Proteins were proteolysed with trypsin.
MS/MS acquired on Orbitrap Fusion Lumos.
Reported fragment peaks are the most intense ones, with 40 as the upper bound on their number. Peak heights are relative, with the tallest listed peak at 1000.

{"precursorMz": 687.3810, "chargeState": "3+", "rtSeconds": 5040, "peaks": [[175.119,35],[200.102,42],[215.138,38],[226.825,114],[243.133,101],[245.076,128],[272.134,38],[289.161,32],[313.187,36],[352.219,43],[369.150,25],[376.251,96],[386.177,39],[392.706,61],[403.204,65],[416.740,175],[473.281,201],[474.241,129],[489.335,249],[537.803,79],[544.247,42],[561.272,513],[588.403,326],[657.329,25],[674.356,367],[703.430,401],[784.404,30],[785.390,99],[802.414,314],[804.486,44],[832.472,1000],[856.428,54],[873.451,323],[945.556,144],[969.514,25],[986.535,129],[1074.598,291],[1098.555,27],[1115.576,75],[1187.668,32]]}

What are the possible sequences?
[+304.2071]-ALVDELELAQLSANNR
Match probability: 0.99

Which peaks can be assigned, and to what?
y_1: 175.119
internal-AQ: 200.102
internal-EL-CO: 215.138
internal-EL: 243.133
internal-DE: 245.076
y_2-NH3: 272.134
y_2: 289.161
internal-LAQ: 313.187
b_1: 376.251
y_3-NH3: 386.177
y_7-H2O²⁺: 392.706
y_3: 403.204
y_4: 474.241
b_2: 489.335
y_5-NH3: 544.247
y_5: 561.272
b_3: 588.403
y_6-NH3: 657.329
y_6: 674.356
b_4: 703.430
y_7-H2O: 784.404
y_7-NH3: 785.390
y_7: 802.414
b_5: 832.472
y_8-NH3: 856.428
y_8: 873.451
b_6: 945.556
y_9-NH3: 969.514
y_9: 986.535
b_7: 1074.598
y_10-NH3: 1098.555
y_10: 1115.576

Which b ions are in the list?
b1, b2, b3, b4, b5, b6 and b7.

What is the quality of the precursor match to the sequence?
From the calculated m/z, 687.3818, an error of -1.1 ppm follows.

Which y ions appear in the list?
y1, y2, y3, y4, y5, y6, y7, y8, y9 and y10.

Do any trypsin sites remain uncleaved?
The peptide contains none.